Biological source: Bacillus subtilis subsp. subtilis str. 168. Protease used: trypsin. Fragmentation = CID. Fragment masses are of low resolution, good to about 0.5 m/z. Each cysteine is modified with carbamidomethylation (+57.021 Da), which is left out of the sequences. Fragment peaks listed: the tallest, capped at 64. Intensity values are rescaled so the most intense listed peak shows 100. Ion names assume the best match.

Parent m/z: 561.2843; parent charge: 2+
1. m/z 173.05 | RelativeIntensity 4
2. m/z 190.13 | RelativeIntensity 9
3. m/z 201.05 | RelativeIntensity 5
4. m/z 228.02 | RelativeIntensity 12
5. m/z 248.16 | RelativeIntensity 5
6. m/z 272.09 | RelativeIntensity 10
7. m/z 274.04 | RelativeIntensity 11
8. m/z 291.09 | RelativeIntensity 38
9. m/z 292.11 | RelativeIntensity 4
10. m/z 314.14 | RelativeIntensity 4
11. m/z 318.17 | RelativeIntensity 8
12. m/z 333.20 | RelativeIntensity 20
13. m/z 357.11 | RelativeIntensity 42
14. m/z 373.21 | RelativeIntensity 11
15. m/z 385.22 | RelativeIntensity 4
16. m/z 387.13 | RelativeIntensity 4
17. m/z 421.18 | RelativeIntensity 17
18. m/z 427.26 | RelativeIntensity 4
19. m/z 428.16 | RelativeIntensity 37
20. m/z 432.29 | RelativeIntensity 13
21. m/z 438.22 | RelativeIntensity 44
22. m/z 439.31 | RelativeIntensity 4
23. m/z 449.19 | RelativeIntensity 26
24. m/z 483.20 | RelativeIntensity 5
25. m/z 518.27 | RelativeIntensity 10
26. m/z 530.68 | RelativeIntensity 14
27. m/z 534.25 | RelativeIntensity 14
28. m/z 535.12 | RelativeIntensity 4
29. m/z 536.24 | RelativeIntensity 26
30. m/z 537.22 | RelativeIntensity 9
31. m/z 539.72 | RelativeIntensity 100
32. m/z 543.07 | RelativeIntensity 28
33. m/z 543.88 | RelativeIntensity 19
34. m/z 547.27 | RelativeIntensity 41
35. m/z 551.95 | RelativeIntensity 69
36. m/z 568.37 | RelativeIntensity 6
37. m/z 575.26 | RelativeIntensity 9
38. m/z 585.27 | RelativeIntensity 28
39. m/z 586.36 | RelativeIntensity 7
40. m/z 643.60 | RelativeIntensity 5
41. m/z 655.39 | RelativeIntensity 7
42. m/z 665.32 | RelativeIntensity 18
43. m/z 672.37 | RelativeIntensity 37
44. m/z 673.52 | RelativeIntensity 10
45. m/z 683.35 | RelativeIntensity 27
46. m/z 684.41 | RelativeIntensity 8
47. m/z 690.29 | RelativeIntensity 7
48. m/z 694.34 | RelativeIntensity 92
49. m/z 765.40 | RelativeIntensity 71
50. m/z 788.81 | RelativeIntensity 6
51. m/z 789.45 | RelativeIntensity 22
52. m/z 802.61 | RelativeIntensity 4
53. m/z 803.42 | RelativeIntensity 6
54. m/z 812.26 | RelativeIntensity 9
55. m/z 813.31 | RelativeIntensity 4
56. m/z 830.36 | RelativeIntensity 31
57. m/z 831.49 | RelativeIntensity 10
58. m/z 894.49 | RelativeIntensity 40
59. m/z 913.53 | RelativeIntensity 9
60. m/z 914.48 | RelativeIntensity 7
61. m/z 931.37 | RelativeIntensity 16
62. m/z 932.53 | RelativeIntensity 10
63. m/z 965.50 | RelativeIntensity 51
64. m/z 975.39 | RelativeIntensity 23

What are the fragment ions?
* 228.02 = b2
* 333.20 = y2
* 357.11 = b3
* 428.16 = b4
* 432.29 = y3
* 483.20 = y8++
* 547.27 = y4
* 551.95 = parent-H2O++
* 575.26 = b5
* 672.37 = b6-H2O
* 673.52 = b6-H2O isotope
* 690.29 = b6
* 694.34 = y5
* 765.40 = y6
* 789.45 = b7
* 894.49 = y7
* 965.50 = y8
* 975.39 = b8

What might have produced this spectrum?
1. (+43.01)-LAEAFDVWK	90%

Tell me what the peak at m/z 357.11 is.
m/z 357.11 = b3; the first 3 residues (LAE), charge 1+.

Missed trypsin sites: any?
Missed cleavages: none.

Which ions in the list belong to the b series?
b2, b3, b4, b5, b6, b7 and b8.